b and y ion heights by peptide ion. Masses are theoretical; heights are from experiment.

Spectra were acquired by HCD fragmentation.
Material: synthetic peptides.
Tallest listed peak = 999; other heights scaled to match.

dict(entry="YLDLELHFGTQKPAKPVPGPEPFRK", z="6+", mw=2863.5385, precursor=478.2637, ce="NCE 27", x=[147.11, 274.17, 277.15, 303.21, 309.84, 375.21, 387.22, 392.18, 415.73, 450.28, 464.26, 473.94, 505.27, 516.64, 547.34, 559.33, 562.32, 581.31, 593.01, 612.02, 626.36, 661.04, 661.88, 676.38, 706.73, 710.41, 744.42, 773.43, 787.43, 830.45, 927.50, 1123.63], h=[24, 273, 160, 16, 190, 7, 188, 53, 122, 59, 999, 183, 9, 28, 516, 44, 60, 15, 15, 32, 15, 61, 11, 52, 31, 124, 33, 69, 18, 83, 48, 10], annotation=["y1", "y4²⁺", "b2", "y2", "y8³⁺", "y10³⁺", "y6²⁺", "b3", "y7²⁺", "y3", "y8²⁺", "y13³⁺", "b4", "y14³⁺", "y4", "y15³⁺", "y10²⁺", "b15³⁺", "y16³⁺", "y17³⁺", "y11²⁺", "y18³⁺", "y12²⁺", "y5", "y19³⁺", "y13²⁺", "y20³⁺", "y6", "y21³⁺", "y7", "y8", "y10"])

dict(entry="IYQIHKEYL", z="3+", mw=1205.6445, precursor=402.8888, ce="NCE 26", x=[132.10, 277.15, 295.17, 345.18, 401.73, 405.21, 456.75, 465.76, 538.28, 547.29, 552.30, 689.36, 802.45, 930.50], h=[204, 22, 93, 21, 52, 47, 171, 94, 60, 999, 149, 285, 285, 22], annotation=["y1", "b2", "y2", "y5²⁺", "y6²⁺", "b3", "b7²⁺", "y7²⁺", "b8²⁺", "y8²⁺", "y4", "y5", "y6", "y7"])

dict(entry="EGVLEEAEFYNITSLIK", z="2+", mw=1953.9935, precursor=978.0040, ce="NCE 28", x=[147.11, 187.07, 260.20, 286.14, 460.31, 528.27, 561.36, 728.35, 788.49, 951.55, 1098.62, 1227.66, 1298.70, 1427.74, 1556.78], h=[232, 298, 181, 893, 338, 397, 329, 221, 397, 774, 814, 719, 932, 999, 671], annotation=["y1", "b2", "y2", "b3", "y4", "b5", "y5", "b7", "y7", "y8", "y9", "y10", "y11", "y12", "y13"])

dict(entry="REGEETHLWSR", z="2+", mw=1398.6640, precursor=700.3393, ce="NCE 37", x=[175.12, 262.15, 286.15, 420.19, 448.23, 472.22, 476.73, 561.31, 569.77, 601.26, 698.37, 702.31, 799.42, 839.36, 928.46, 952.45, 1057.51, 1114.53, 1225.56, 1243.57], h=[999, 257, 117, 795, 204, 189, 315, 160, 128, 276, 246, 539, 290, 432, 198, 206, 76, 382, 116, 374], annotation=["y1", "y2", "b2", "b7²⁺", "y3", "b4", "b8²⁺", "y4", "b9²⁺", "b5", "y5", "b6", "y6", "b7", "y7", "b8", "y8", "y9", "b10", "y10"])

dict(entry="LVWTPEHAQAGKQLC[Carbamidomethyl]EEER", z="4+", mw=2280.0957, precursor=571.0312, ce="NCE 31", x=[175.12, 213.16, 304.16, 418.18, 433.20, 519.25, 546.26, 562.25, 574.77, 594.61, 610.29, 628.30, 674.32, 690.32, 709.84, 722.28, 778.37, 835.36, 842.89, 891.42, 941.94, 963.42, 1148.54, 1219.57, 1347.63, 1418.67], h=[151, 311, 145, 18, 24, 180, 50, 130, 57, 832, 72, 370, 78, 90, 223, 195, 289, 181, 92, 999, 106, 111, 50, 50, 20, 22], annotation=["y1", "b2", "y2", "y6²⁺", "y3", "y13³⁺", "y8²⁺", "y4", "y9²⁺", "y15³⁺", "y10²⁺", "y16³⁺", "y11²⁺", "y17³⁺", "y12²⁺", "y5", "y13²⁺", "y6", "y14²⁺", "y15²⁺", "y16²⁺", "y7", "y9", "y10", "y11", "y12"])

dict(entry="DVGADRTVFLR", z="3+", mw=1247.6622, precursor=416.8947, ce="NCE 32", x=[175.12, 215.10, 218.14, 272.12, 288.20, 358.17, 396.25, 435.27, 453.76, 489.28, 517.79, 534.34, 567.32, 635.39], h=[118, 47, 1, 6, 15, 1, 107, 48, 25, 39, 999, 35, 7, 58], annotation=["y1", "b2", "y3²⁺", "b3", "y2", "b7²⁺", "y6²⁺", "y3", "y7²⁺", "y8²⁺", "y9²⁺", "y4", "y10²⁺", "y5"])

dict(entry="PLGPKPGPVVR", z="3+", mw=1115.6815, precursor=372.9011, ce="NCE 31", x=[175.12, 211.14, 235.66, 247.16, 268.17, 274.19, 295.69, 312.70, 324.20, 365.22, 373.26, 376.74, 425.27, 453.78, 470.31, 493.31, 510.32, 527.33, 624.38, 647.39, 752.48, 849.53, 906.55], h=[105, 61, 62, 3, 50, 29, 17, 108, 11, 9, 212, 39, 34, 315, 122, 25, 320, 183, 999, 9, 53, 12, 6], annotation=["y1", "b2", "y4²⁺", "b5²⁺", "b3", "y2", "b6²⁺", "y6²⁺", "b7²⁺", "b4", "y3", "y7²⁺", "y8²⁺", "y9²⁺", "y4", "b5", "y10²⁺", "y5", "y6", "b7", "y7", "y8", "y9"])

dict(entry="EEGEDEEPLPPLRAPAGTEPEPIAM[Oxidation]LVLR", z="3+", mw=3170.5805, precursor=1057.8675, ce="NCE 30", x=[175.12, 259.09, 464.79, 560.18, 577.83, 718.43, 805.43, 818.27, 928.56, 1024.07, 1028.41, 1072.60, 1154.66, 1177.67], h=[155, 130, 301, 90, 219, 96, 119, 140, 292, 119, 234, 999, 529, 689], annotation=["y1", "b2", "y8²⁺", "b5", "y10²⁺", "y6", "y15²⁺", "b7", "y8", "y19²⁺", "b9", "y20²⁺", "y10", "y22²⁺"])

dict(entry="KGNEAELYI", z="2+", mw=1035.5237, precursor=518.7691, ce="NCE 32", x=[132.10, 295.17, 429.21, 500.25, 629.29, 742.37, 905.44], h=[463, 294, 67, 88, 461, 999, 338], annotation=["y1", "y2", "b4", "b5", "b6", "b7", "b8"])

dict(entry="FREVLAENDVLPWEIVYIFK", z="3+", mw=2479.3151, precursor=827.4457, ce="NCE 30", x=[147.11, 294.18, 304.18, 358.71, 407.27, 423.23, 433.22, 480.25, 532.29, 537.76, 549.31, 570.33, 587.30, 597.83, 645.37, 654.37, 669.40, 692.37, 716.41, 782.48, 845.45, 849.93, 906.47, 911.52, 959.49, 1074.52, 1097.60, 1173.59, 1194.66, 1286.67, 1307.74], h=[117, 293, 31, 22, 112, 49, 32, 44, 121, 659, 25, 285, 79, 974, 354, 134, 183, 51, 286, 167, 225, 23, 15, 306, 55, 999, 181, 550, 959, 469, 137], annotation=["y1", "y2", "b2", "b6²⁺", "y3", "b7²⁺", "b3", "b8²⁺", "b4", "b9²⁺", "y8²⁺", "y4", "b10²⁺", "y9²⁺", "b5", "y10²⁺", "y5", "b12²⁺", "b6", "y6", "b7", "b14²⁺", "b15²⁺", "y7", "b8", "b9", "y8", "b10", "y9", "b11", "y10"])